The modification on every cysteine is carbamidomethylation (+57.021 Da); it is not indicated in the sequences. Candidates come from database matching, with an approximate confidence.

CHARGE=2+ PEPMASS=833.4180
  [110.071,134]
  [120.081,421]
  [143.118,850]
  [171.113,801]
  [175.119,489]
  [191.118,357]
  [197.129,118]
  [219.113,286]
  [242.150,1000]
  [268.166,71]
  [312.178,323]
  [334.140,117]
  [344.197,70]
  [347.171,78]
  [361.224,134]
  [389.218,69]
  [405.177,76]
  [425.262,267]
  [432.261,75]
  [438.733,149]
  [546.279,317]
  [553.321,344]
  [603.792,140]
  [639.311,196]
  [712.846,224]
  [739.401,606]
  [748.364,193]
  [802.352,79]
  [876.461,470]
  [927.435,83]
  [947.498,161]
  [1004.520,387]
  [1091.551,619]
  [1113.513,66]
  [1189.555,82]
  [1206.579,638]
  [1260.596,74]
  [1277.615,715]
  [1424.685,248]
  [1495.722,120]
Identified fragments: b3 242.15; a2 143.12; b2 171.11; y11 1277.62; y10 1206.58; y9 1091.55; y5 739.40; y1 175.12; y6 876.46; F immonium 120.08; y8 1004.52; internal AF-CO 191.12; y4 553.32; y2 312.18; y9^2 546.28; internal AF 219.11; y3 425.26; y12 1424.69; y12^2 712.85; y11^2 639.31; y13^2 748.36; y7 947.50; y10^2 603.79; a4 361.22; H immonium 110.07; y13 1495.72; internal FAD 334.14; b10 927.44; y10-NH3 1189.56; internal AFAD 405.18; y11-NH3 1260.60; b4 389.22; b11 1113.51
Top candidate: GIAFADSGAHWQLHR 0.99
PTMs: none; Theoretical neutral mass: 1664.8172 Da; Error: +2.6 ppm; Matched intensity: 95%; Source protein: Steroid 17-alpha-hydroxylase/17,20 lyase (CYP17A1, P05093); Position in protein: 111-125; Taxon: Homo sapiens; Observed mass: 1664.821 Da; Order not fixed by the main ion series: G1-I2

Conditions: Biological source: Homo sapiens. Conditions of this sample: clinical group: histologically normal; time: fetal; material: testis; extract: SDS-PAGE gel protein fractionation; method: gel fractionation, LTQ Orbitrap Velos; fraction: 23. The digestion used trypsin. The data were collected using HCD fragmentation.